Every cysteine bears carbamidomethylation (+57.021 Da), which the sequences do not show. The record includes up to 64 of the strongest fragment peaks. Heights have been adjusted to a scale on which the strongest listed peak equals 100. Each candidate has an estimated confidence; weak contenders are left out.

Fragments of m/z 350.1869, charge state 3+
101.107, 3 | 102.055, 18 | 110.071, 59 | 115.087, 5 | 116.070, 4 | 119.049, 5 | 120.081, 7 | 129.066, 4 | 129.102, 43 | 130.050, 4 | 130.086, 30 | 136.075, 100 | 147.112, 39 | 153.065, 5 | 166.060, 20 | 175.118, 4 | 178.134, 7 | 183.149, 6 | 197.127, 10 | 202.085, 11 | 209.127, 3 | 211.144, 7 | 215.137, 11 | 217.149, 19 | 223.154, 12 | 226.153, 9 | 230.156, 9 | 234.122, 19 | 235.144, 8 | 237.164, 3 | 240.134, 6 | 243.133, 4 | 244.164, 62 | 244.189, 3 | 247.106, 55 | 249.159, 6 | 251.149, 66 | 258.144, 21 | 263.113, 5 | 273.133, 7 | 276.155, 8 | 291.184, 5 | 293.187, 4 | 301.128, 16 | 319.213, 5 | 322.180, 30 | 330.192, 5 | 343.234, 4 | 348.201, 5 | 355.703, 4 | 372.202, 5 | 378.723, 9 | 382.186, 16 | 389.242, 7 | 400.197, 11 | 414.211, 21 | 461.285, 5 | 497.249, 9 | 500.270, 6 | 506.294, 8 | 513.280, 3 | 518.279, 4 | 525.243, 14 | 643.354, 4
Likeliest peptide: EYLHYVPK
Conf.: almost certain, 99%
Molecular formula: C51H73N11O13
Monoisotopic mass: 1047.5389 Da
Precursor error: -0.1 ppm
Backbone bonds with an ion: 6 of 7
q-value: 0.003
Protein: RP41 (DASC09_014330, A0AAV5QIY5)
Protein positions: 89-96
Measured neutral mass: 1047.539 Da
Residues whose order the peaks leave open: E1-Y2
Peak annotations:
101.107, 3 imm K | 102.055, 18 a1 | 110.071, 59 imm H | 115.087, 5 unassigned | 116.070, 4 unassigned | 119.049, 5 unassigned | 120.081, 7 unassigned | 129.066, 4 unassigned | 129.102, 43 y1-H2O | 130.050, 4 unassigned | 130.086, 30 y1-NH3 | 136.075, 100 imm Y | 147.112, 39 y1 | 153.065, 5 unassigned | 166.060, 20 unassigned | 175.118, 4 unassigned | 178.134, 7 unassigned | 183.149, 6 unassigned | 197.127, 10 internal-VP | 202.085, 11 unassigned | 209.127, 3 unassigned | 211.144, 7 unassigned | 215.137, 11 unassigned | 217.149, 19 unassigned | 223.154, 12 internal-LH-CO | 226.153, 9 y2-H2O | 230.156, 9 unassigned | 234.122, 19 unassigned | 235.144, 8 unassigned | 237.164, 3 unassigned | 240.134, 6 unassigned | 243.133, 4 unassigned | 244.164, 62 y2 | 244.189, 3 unassigned | 247.106, 55 unassigned | 249.159, 6 unassigned | 251.149, 66 internal-LH | 258.144, 21 unassigned | 263.113, 5 unassigned | 273.133, 7 internal-HY-CO | 276.155, 8 unassigned | 291.184, 5 unassigned | 293.187, 4 unassigned | 301.128, 16 internal-HY | 319.213, 5 unassigned | 322.180, 30 y5++ | 330.192, 5 unassigned | 343.234, 4 y3 | 348.201, 5 unassigned | 355.703, 4 unassigned | 372.202, 5 unassigned | 378.723, 9 y6++ | 382.186, 16 unassigned | 389.242, 7 unassigned | 400.197, 11 internal-HYV | 414.211, 21 internal-YLH | 461.285, 5 unassigned | 497.249, 9 internal-HYVP | 500.270, 6 unassigned | 506.294, 8 y4 | 513.280, 3 internal-LHYV | 518.279, 4 unassigned | 525.243, 14 b4-H2O | 643.354, 4 y5

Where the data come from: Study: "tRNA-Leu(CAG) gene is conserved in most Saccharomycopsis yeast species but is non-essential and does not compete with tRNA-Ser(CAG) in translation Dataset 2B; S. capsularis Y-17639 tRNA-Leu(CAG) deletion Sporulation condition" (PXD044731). Taxonomy: Saccharomycopsis capsularis. Experimental condition: strain: NRRL Y-17639; genotype: tRNA-Leu(CAG) deletion; material: cells; treatment: sporulation condition; medium: YM agar; time: 24 days at 25 °C. The proteins had been digested by trypsin. For these measurements the instrument was Q Exactive and fragmentation was done by HCD.